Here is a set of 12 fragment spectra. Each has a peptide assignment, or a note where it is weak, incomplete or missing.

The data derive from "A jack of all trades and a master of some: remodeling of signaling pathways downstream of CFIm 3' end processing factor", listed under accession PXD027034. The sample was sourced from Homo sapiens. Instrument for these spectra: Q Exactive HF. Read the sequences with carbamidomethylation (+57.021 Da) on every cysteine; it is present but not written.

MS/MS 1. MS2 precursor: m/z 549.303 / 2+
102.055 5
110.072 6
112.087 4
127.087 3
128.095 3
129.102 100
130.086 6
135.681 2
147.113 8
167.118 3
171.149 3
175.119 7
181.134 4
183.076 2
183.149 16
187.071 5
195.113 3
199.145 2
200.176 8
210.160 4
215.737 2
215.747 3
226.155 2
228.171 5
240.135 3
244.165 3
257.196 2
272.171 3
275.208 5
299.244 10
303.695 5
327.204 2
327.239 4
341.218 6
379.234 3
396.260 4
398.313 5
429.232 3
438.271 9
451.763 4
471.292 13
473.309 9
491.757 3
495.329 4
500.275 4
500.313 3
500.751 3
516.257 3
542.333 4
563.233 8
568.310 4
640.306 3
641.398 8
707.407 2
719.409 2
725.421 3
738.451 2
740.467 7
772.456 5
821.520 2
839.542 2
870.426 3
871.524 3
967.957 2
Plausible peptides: no confident match

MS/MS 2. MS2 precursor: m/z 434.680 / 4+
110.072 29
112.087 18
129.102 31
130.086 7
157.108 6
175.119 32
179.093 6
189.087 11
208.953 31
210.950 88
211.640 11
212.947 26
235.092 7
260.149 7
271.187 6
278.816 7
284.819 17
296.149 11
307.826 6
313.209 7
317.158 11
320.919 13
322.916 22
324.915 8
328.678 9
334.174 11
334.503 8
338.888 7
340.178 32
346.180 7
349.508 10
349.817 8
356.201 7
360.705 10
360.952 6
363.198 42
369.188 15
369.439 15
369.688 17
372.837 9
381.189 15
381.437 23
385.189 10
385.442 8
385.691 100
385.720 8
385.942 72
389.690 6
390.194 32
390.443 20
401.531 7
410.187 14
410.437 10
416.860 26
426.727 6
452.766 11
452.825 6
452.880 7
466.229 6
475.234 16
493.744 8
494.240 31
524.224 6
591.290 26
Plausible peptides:
1. RRHS[+79.9663]HSHS[+79.9663]PMSTR (toss-up)
2. RRHS[+79.9663]HS[+79.9663]HSPMSTR (long shot)
3. RRHSHS[+79.9663]HS[+79.9663]PMSTR (long shot)
Ions assigned, assuming the first:
110.07,imm(H)
112.09,imm(R-NH3)
157.11,b2²⁺
175.12,y1
260.15,b4-H3PO4²⁺
296.15,y5²⁺
313.21,b2
328.68,b5-H3PO4²⁺
363.20,y3
410.19,prec-H3PO4⁴⁺
410.44,prec-H3PO4⁴⁺ iso1
494.24,y4
524.22,b8-H3PO4²⁺
591.29,y5

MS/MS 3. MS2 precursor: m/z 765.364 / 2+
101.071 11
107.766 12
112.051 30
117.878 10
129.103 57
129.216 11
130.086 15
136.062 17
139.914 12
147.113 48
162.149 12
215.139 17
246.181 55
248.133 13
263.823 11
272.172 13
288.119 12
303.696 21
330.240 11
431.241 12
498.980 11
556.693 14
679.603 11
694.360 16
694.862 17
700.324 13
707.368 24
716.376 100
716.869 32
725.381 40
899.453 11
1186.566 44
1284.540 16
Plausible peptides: no confident match

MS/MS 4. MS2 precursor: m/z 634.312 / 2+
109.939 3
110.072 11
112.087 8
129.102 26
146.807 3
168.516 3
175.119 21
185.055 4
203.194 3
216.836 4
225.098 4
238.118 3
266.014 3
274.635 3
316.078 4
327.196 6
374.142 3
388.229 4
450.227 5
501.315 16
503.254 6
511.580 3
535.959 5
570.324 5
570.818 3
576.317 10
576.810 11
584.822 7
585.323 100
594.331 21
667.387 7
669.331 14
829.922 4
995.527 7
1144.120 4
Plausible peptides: none found

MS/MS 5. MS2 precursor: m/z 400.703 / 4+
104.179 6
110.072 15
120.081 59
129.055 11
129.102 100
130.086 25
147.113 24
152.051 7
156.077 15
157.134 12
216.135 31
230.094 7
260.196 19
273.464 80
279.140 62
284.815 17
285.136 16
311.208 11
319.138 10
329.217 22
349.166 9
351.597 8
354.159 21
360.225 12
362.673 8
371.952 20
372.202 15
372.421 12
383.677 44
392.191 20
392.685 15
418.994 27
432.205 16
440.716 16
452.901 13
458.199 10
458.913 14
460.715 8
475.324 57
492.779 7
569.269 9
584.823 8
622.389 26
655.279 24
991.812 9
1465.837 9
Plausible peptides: no confident match

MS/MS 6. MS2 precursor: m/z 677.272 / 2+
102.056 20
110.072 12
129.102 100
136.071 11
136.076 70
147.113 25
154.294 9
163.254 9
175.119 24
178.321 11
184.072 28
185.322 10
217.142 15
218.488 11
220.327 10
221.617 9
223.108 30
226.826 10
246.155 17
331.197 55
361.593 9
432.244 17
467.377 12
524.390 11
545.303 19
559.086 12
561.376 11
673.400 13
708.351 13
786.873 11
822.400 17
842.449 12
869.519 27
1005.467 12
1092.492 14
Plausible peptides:
1. YSS[+79.9663]GGNFETPSK (likely)
2. YS[+79.9663]SGGNFETPSK (long shot)
Ions assigned, assuming the first:
102.06,imm(E)
129.10,y1-H2O
136.08,imm(Y)
147.11,y1
223.11,a2
331.20,y3
432.24,y4
708.35,y6
822.40,y7
1005.47,y10-H3PO4
1092.49,y11-H3PO4

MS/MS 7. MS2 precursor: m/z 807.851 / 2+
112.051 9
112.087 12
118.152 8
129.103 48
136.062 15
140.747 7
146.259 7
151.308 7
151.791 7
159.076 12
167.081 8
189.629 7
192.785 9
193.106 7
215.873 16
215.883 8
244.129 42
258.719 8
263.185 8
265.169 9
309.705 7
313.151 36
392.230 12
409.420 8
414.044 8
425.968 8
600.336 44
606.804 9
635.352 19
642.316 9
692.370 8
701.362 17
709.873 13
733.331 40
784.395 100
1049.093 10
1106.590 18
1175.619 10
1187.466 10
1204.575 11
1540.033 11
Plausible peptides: no peptide assigned

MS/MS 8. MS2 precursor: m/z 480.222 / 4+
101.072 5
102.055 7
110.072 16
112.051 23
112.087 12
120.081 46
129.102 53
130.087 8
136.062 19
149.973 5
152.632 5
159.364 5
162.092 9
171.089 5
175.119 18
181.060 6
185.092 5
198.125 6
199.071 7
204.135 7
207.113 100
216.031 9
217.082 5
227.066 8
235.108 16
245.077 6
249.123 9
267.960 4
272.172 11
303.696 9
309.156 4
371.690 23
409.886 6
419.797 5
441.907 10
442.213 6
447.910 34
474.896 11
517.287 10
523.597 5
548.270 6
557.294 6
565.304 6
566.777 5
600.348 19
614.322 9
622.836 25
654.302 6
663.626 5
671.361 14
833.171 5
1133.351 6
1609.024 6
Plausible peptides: unidentified

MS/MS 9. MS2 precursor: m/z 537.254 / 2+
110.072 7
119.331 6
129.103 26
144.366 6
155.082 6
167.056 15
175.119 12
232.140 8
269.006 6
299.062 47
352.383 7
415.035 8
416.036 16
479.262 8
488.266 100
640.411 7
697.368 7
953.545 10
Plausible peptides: no confident match

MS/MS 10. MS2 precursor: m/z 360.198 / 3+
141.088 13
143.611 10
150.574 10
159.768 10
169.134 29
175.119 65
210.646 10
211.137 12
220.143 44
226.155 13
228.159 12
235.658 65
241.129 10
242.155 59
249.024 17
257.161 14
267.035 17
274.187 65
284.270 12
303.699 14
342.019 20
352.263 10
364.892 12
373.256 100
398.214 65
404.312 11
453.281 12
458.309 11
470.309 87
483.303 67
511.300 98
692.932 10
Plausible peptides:
1. TRAS[+79.9663]LPVVR (toss-up)
2. T[+79.9663]RASLPVVR (toss-up)
Ions assigned, assuming the first:
175.12,y1
235.66,y4²⁺
241.13,b2-NH3
257.16,y2-NH3
274.19,y2
373.26,y3
398.21,b4-H3PO4
453.28,y4-NH3
470.31,y4
511.30,b5-H3PO4

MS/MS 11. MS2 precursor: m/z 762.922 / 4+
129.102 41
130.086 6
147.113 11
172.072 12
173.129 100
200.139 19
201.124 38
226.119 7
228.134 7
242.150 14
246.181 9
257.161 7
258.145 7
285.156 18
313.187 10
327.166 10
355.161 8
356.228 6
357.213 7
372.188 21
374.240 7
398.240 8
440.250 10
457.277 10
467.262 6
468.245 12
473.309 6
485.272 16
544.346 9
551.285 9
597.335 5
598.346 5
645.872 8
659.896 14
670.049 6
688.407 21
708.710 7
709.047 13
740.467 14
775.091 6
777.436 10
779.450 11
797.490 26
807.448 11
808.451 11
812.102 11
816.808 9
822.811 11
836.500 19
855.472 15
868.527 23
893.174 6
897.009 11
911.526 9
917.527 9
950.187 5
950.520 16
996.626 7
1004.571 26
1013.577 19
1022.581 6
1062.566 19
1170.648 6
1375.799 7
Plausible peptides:
1. SLGNILQAKPTSS[+79.9663]PAKGPPQKAGPVAVQVK (likely)
2. SLGNILQAKPTS[+79.9663]SPAKGPPQKAGPVAVQVK (long shot)
3. SLGNILQAKPT[+79.9663]SSPAKGPPQKAGPVAVQVK (long shot)
Ions assigned, assuming the first:
129.10,y1-H2O
130.09,y1-NH3
147.11,y1
172.07,int(GN)
173.13,a2
200.14,int(AK)
201.12,b2
226.12,int(PQ)
228.13,int(NI)
242.15,int(LQ)
246.18,y2
257.16,int(QK)
258.15,b3
285.16,int(LGN)
313.19,int(LQA)
355.16,b4-NH3
356.23,y3-H2O
357.21,y3-NH3
372.19,b4
374.24,y3
398.24,int(LGNI)
457.28,a5
467.26,b5-H2O
468.25,b5-NH3
473.31,y4
485.27,b5
544.35,y5
597.34,b12-NH3²⁺
659.90,y13²⁺
688.41,y14²⁺
708.71,y21³⁺
709.05,y21³⁺ iso1
740.47,y7
775.09,y23³⁺
797.49,y8
836.50,y17²⁺
855.47,y25³⁺
868.53,y9
893.17,y26³⁺
950.19,y28³⁺
950.52,y28³⁺ iso1
996.63,y10
1013.58,y21-H3PO4²⁺
1062.57,y21²⁺
1375.80,y14

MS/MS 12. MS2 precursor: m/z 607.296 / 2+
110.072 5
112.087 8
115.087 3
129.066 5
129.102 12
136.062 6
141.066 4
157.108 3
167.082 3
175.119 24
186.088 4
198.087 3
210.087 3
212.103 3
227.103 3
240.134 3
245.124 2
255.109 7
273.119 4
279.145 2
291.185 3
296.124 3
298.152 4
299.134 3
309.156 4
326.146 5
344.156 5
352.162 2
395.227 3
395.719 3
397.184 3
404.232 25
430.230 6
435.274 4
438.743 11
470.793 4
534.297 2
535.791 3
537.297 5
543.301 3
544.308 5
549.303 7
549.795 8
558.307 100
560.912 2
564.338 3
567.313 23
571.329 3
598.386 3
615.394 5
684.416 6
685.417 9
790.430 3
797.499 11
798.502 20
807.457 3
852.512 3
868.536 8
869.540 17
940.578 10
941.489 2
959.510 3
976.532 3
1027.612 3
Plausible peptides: none found